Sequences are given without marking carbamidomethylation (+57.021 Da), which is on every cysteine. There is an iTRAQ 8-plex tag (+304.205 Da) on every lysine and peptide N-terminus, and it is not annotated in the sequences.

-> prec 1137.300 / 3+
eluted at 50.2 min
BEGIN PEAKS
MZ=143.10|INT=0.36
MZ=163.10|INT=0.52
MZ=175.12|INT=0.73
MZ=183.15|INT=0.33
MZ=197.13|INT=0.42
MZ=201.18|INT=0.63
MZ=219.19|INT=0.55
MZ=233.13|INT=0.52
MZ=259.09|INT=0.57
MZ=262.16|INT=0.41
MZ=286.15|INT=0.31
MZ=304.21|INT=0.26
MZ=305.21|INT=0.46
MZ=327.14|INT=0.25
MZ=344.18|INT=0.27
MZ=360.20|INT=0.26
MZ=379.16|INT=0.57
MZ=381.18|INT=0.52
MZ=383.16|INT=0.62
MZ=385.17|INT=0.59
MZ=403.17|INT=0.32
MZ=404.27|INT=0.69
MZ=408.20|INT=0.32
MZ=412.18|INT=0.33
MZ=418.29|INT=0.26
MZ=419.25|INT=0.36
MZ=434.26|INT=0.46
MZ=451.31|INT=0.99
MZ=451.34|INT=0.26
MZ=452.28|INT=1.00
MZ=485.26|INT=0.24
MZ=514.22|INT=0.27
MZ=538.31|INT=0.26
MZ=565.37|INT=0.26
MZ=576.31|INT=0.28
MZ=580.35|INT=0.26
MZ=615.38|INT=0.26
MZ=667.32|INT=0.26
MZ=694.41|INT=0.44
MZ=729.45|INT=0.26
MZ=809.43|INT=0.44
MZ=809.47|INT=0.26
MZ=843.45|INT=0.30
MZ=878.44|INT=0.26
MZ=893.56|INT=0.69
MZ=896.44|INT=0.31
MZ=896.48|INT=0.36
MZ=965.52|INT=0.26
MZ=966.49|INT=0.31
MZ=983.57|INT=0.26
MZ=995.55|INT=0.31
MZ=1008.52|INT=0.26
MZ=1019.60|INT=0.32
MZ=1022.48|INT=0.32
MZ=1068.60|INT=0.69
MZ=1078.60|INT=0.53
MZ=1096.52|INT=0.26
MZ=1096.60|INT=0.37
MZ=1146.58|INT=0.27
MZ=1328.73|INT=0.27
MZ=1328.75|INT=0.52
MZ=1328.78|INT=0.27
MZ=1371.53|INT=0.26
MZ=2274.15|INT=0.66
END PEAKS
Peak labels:
  305.21 cleaved tag
  451.31 y1
  452.28 b1
  565.37 b2
  694.41 b3
  809.43 b4
  878.44 b5-H2O
  893.56 y5
  1096.60 b7
  1328.78 y9
Candidates:
* FIEDSSIPVVTVFNNDPSNHPFVVK - 90%
Elemental formula: C143[13C]14H241N37[15N]2O45
Theoretical neutral mass: 3408.8179 Da
Intensity explained: 20%
Bonds covered: 8 of 24
Protein's organism: Arachis hypogaea
Order taken from the database: S5-I7, P8-D16, P17-H20, P21-V24

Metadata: The analysed material came from Arachis hypogaea. Sample conditions: run type: fraction series; material: shell; extract: high-pH reversed-phase peptide fraction; itraq channels: mixed treatment conditions. Proteins were subjected to digestion with trypsin. For these measurements the instrument was TripleTOF 5600.